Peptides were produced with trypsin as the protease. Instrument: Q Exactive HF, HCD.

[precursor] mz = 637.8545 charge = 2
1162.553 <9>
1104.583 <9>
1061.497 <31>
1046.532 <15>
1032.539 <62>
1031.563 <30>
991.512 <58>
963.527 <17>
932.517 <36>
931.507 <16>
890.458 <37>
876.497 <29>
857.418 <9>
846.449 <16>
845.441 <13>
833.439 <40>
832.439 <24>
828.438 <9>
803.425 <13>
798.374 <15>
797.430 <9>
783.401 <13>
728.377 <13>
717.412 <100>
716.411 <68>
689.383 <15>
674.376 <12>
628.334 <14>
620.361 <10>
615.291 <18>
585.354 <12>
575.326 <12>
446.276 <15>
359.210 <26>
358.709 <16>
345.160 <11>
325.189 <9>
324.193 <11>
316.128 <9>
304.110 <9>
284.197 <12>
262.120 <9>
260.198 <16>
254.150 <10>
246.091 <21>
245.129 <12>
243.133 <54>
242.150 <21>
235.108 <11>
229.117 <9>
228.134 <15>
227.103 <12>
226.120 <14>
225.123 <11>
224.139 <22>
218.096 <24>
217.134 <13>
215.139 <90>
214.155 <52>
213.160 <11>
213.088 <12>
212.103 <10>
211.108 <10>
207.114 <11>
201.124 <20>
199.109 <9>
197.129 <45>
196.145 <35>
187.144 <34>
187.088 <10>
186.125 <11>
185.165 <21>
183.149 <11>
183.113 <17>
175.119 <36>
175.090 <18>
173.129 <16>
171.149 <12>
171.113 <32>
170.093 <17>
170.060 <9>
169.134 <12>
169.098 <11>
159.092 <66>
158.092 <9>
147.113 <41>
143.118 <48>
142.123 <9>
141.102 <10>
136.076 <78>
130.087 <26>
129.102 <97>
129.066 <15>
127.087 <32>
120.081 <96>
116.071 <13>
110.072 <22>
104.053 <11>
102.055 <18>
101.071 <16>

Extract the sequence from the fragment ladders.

With m/z 637.8545 and charge 2+, the precursor has a neutral mass of 1273.694 Da.

The y ladder begins at 19.018 (water plus a proton) and is read from the C-terminus:
y1 147.113: +128.095 = K
y2 260.198: +113.085 = L/I
y3 446.276: +186.078 = W
y4 575.326: +129.050 = E
y5 674.376: +99.050 = V
y6 803.425: +129.049 = E
y7 890.458: +87.033 = S
y8 991.512: +101.054 = T
y9 1104.583: +113.071 = L/I
Last y ion to MH+: 170.12 = tentatively A + V, or G + L/I, order unknown

b-ion ladder, read starting at the N-terminus, from a single proton (1.007):
b2 171.113: +170.106 = tentatively A + V, or G + L/I, order unknown
b3 284.197: +113.084 = L/I

The steps fix (170.106 Da)LTSEVEWLK, where a mass stands for residues that they leave open. L stands for leucine or isoleucine, which have the same mass.

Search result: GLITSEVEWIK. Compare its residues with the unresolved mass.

170.106 = GL (calculated 170.106)
Whole peptide: calculated 1273.692 Da, measured 1273.694.

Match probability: 0.99
Fragment annotation: 129.102 is y1-H2O, 159.092 is Imm-W, 991.512 is y8, 143.118 is a2, 147.113 is y1, 890.458 is y7, 171.113 is b2, 130.087 is y1-NH3, 102.055 is Imm-E, 260.198 is y2, 446.276 is y3, 803.425 is y6, 284.197 is b3, 674.376 is y5, 575.326 is y4, 1104.583 is y9